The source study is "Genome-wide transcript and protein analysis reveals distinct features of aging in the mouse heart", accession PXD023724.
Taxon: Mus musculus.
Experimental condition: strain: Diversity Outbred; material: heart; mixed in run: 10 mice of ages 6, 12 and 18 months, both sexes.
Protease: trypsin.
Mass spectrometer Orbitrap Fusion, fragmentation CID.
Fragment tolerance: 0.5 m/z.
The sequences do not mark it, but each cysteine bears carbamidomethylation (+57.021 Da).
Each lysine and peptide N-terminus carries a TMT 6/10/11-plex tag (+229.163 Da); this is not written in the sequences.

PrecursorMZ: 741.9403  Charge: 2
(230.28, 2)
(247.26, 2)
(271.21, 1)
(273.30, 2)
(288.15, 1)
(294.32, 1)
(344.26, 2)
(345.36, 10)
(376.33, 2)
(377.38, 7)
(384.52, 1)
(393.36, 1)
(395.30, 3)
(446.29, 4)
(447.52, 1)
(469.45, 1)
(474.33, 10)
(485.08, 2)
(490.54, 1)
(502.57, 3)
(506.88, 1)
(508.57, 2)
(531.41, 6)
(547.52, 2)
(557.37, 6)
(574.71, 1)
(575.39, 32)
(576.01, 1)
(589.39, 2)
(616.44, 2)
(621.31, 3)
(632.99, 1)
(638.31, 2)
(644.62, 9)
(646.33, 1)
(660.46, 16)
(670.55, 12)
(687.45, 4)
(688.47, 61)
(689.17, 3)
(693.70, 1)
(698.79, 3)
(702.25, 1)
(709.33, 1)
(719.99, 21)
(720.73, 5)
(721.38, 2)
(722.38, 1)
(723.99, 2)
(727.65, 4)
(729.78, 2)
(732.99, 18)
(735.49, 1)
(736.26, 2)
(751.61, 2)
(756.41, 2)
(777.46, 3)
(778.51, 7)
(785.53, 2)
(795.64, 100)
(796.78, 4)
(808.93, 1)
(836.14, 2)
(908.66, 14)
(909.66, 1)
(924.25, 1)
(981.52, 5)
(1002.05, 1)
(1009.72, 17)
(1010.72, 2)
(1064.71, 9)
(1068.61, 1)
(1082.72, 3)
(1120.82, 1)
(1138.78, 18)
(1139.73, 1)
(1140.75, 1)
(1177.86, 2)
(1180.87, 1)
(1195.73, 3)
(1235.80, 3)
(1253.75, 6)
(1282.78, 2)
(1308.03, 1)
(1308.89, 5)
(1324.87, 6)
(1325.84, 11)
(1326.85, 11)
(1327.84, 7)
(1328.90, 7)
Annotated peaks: y7 = 795.64; y8 = 908.66; y9 = 1009.72; y10 = 1138.78; b1 = 345.36; b2 = 474.33; b3 = 575.39; b4 = 688.47; b5 = 785.53; b7 = 981.52; b8 = 1082.72; b9 = 1195.73; b10 = 1308.89; y7-NH3 = 778.51; b3-H2O = 557.37; b4-H2O = 670.55; b8-H2O = 1064.71; a2 = 446.29; a3 = 547.52; a4 = 660.46; prec-H2O++ = 732.99; y7 M+1 = 796.78; y8 M+1 = 909.66; y9 M+1 = 1010.72; y10 M+1 = 1139.73
Rank 1: DETIPPVTILR
Posterior probability: 99%
Other contenders: n/a
Modifications: only the fixed ones | Theoretical neutral mass: 1481.8656 Da | Precursor error: +0.3 ppm | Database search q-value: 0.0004 | Source protein: Acyl-coenzyme A thioesterase 1 (Acot1, O55137) | Location: 269-279 | Protein's organism: Mus musculus | Stretches of unproven order: P6-V7